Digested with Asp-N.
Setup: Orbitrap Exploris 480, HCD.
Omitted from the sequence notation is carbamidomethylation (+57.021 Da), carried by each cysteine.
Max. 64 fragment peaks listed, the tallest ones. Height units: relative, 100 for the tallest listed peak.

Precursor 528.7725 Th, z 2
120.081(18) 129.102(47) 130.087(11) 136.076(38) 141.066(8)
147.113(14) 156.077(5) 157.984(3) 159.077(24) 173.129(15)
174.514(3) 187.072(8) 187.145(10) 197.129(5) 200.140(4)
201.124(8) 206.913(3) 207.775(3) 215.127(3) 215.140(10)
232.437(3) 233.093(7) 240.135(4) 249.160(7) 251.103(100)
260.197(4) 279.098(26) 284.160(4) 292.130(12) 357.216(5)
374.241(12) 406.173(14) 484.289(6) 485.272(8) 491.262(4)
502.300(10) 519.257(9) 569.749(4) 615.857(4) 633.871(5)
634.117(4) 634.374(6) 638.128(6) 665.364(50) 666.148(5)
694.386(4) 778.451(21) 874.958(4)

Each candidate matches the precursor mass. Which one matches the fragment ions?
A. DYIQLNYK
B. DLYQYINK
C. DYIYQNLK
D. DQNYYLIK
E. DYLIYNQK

C fits best.

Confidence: high
Peak identities:
y1-H2O 129.102
y1-NH3 130.087
imm. Y 136.076
y1 147.113
a2 251.103
y2 260.197
b2 279.098
internal YQ 292.130
y3-NH3 357.216
y3 374.241
internal YQN 406.173
y4-H2O 484.289
y4-NH3 485.272
y4 502.300
internal IYQN 519.257
y5 665.364
y6 778.451